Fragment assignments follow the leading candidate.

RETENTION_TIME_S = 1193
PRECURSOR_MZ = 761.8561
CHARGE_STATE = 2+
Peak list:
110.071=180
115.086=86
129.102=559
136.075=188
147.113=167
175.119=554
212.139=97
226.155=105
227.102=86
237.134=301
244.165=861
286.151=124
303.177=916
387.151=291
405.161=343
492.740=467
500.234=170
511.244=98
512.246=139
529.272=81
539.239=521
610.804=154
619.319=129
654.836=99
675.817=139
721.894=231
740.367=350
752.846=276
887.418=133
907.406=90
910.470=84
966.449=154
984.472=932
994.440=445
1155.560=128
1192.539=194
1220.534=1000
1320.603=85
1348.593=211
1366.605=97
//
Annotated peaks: {"175.12": "y1 +R", "303.18": "y2 +Q", "529.27": "y4 +PE", "887.42": "y8", "984.47": "y9 +P", "492.74": "y9^2", "619.32": "y11^2 +PR", "654.84": "y12^2 +A", "539.24": "b5", "907.41": "b9", "994.44": "b10 +S", "1220.53": "b12 +PE", "1348.59": "b13 +Q", "286.15": "y2-17", "512.25": "y4-17", "610.80": "y11-17^2", "511.24": "a5", "966.45": "a10", "1192.54": "a12", "1320.60": "a13", "752.85": "parent-18^2", "227.10": "int PE"}
Suggested sequence: C[Pyro-carbamidomethyl]AAPRPPSSSPEQR
How sure: 0.75
Other candidates: anything else, probability 0.25
Measured neutral mass: 1521.698 Da

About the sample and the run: Sampled organism(s): Homo sapiens. The proteins had been digested by trypsin. The fragments were produced by HCD.